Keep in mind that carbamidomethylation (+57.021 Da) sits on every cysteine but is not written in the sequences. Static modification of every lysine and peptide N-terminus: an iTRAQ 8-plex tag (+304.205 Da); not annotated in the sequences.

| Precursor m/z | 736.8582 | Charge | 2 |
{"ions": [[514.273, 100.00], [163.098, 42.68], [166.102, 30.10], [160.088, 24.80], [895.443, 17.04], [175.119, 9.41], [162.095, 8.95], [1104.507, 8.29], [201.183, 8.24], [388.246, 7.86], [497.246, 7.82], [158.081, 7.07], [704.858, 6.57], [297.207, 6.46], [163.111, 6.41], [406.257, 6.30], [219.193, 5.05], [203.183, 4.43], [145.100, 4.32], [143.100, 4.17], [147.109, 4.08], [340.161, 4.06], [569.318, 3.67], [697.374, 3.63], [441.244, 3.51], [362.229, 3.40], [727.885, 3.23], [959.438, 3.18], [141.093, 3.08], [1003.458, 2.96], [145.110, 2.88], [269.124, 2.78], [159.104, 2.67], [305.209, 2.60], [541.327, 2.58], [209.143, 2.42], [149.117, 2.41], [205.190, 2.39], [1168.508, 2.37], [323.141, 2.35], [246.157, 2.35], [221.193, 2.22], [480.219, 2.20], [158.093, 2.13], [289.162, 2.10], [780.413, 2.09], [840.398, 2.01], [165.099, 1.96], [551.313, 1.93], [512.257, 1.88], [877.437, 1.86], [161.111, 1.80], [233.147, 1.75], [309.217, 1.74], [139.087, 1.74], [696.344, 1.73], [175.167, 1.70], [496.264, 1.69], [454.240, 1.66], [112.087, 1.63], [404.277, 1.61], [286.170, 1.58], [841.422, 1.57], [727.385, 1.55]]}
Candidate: TYQM(ox)DPGNAR [firm]
Modifications: oxidation on M4
Calculated mass: 1471.7032 Da
Precursor mass error: -0.9 ppm
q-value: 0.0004
Protein: Delta-aminolevulinic acid dehydratase (hemB, B0JQT0)
Position in protein: 222-231
Species: Microcystis aeruginosa
Order not fixed by the main ion series: M4-D5, P6-N8
Identified fragments:
112.09,R-17 immonium
158.09,y1-17
175.12,y1
246.16,y2
269.12,int PGN
305.21,cleaved tag
340.16,int PGNA
406.26,b1
497.25,y5-17
514.27,y5
541.33,a2
551.31,b2-18
569.32,b2
697.37,b3
704.86,prec-64^2
780.41,b4-64
895.44,b5-64
959.44,b5
1003.46,y9-64

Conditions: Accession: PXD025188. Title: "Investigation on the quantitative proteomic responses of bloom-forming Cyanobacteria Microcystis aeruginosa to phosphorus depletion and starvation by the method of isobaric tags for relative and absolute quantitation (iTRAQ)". organism=Microcystis aeruginosa. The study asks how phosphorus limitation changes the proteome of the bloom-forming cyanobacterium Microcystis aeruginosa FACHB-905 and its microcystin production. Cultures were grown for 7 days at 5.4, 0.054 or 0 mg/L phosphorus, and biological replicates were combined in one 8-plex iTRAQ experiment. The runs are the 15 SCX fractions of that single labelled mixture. Conditions of this sample: strain: FACHB-905; material: cells; medium: BG-11 with varied phosphorus; time: 7 days; mixed conditions: phosphorus 5.4 mg/L (2 replicates), 0.054 mg/L (3 replicates), 0 mg/L (3 replicates); fraction: SCX fraction 5. The digest was prepared with trypsin. MS2 spectra: HCD, acquired on Q Exactive HF.